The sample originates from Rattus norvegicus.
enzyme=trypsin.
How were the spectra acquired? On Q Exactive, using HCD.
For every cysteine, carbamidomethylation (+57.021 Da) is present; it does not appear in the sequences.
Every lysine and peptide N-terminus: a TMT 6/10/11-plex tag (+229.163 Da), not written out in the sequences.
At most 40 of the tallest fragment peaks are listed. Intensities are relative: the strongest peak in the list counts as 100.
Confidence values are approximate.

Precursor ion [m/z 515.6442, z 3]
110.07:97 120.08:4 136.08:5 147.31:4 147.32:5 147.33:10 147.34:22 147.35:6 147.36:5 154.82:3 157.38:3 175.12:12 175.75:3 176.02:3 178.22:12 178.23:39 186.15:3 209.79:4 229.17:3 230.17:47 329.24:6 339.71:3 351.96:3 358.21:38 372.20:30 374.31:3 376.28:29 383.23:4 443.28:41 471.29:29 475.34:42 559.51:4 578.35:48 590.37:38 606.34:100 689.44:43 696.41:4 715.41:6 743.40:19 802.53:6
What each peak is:
ion	m/z
y(1)	376.28
y(2)	475.34
y(3)	590.37
y(4)	689.44
y(5)	802.53
b(1)	329.24
b(2)	443.28
b(3)	606.34
b(4)	743.40
b(4)^2+	372.20
a(3)	578.35
a(4)	715.41
imm(H)	110.07
imm(Y)	136.08
intact tag	230.17
Sequences that fit:
1) VNYHIVDVK 99%
Bond coverage: 8 of 8 | Measured neutral mass: 1543.911 Da | Order not shown by the fragments: none